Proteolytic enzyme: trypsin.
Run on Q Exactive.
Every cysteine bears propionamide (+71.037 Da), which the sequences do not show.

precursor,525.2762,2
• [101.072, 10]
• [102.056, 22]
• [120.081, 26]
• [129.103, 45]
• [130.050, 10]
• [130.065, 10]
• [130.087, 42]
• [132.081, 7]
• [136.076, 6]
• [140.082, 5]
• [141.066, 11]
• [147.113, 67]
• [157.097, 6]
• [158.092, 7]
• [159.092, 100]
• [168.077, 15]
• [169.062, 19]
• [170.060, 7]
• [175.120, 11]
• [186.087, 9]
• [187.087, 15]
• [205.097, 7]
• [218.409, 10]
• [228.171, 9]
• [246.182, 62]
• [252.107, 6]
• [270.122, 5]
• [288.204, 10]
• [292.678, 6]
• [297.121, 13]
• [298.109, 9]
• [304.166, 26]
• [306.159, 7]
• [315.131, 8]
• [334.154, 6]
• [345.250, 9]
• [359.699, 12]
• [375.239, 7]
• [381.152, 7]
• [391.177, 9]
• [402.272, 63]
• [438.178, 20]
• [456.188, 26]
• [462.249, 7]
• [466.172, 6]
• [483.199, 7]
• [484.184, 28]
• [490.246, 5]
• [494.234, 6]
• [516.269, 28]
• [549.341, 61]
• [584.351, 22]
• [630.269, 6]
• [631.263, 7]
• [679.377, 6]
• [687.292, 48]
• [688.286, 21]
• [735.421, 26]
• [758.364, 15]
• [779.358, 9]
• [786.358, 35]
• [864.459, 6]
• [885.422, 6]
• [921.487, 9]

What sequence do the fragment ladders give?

In neutral form, the 2+ precursor at m/z 525.2762 has a mass of 1048.538 Da.

From a start of water plus a proton (19.018), the y ions read from the C-terminal end:
y1 147.113: +128.095 = K
y2 246.182: +99.069 = V
y3 345.250: +99.068 = V
y4 402.272: +57.022 = G
y5 549.341: +147.069 = F
y6 735.421: +186.080 = W
y7 864.459: +129.038 = E
y8 921.487: +57.028 = G
What remains between the final y ion and the whole peptide (MH+)? 128.06 = Q

b fragments, read from the N-terminus, starting with one proton (1.007):
b2 186.087: +185.080 = tentatively A + N, or G + Q, order unknown
b3 315.131: +129.044 = E

So the match is QGEWFGVVK, and its mass works out to 1048.534 Da.

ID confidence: near certain, 99%
Fragment assignments: 101.07 is a1, 102.06 is Imm-E, 120.08 is Imm-F, 129.10 is y1-H2O, 130.09 is y1-NH3, 147.11 is y1, 157.10 is int(GV), 158.09 is a2, 159.09 is Imm-W, 168.08 is b2-H2O, 169.06 is b2-NH3, 186.09 is b2, 205.10 is int(FG), 228.17 is y2-H2O, 246.18 is y2, 297.12 is b3-H2O, 304.17 is int(FGV), 306.16 is int(WF-CO), 315.13 is b3, 334.15 is int(WF), 345.25 is y3, 359.70 is y6-NH3(2+), 391.18 is int(WFG), 402.27 is y4, 483.20 is b4-H2O, 484.18 is b4-NH3, 490.25 is int(WFGV), 516.27 is p-H2O(2+), 549.34 is y5, 630.27 is b5-H2O, 687.29 is b6-H2O, 735.42 is y6, 786.36 is b7-H2O, 864.46 is y7, 885.42 is b8-H2O, 921.49 is y8